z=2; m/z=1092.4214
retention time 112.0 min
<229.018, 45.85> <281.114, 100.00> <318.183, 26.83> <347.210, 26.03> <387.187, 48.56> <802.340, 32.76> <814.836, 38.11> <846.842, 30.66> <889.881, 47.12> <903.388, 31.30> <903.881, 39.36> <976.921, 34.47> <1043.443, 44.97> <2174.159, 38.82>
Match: KEEPKEES[Phospho]DDDM[Oxidation]GFGLFD 0.90
PTMs: phosphorylation on S8 and oxidation on M12
Chemical formula: C89H131N20O40PS
Precursor error: -0.3 ppm
Bond coverage: 3 of 17
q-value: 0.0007
Observed mass: 2182.828 Da
Residues whose order the peaks leave open: K1-E3, P4-D11, M12-L16, F17-D18
Peak identities: 281.11 y2+, 802.34 y7+, 387.19 b3+, 846.84 b15-H3PO4++, 903.39 b16-H3PO4++, 976.92 b17-H3PO4++, 1043.44 p-H3PO4++, 318.18 internal-FGL

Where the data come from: Source species: Caenorhabditis elegans. Young adult worms sonicated in PTS buffer; biotinylated proteins enriched on streptavidin agarose; reduced, alkylated, trypsin digested, detergent removed, C18 desalted. Conditions of this sample: material: whole animals, neuronal proteins labelled by TurboID; genotype: pan-neuronal pkc-1(A160E) gain of function; pan-neuronal TurboID; time: young adult; extract: streptavidin-enriched proteins, phosphopeptides. Digested with trypsin. Instrument = Q Exactive HF; fragmentation = HCD.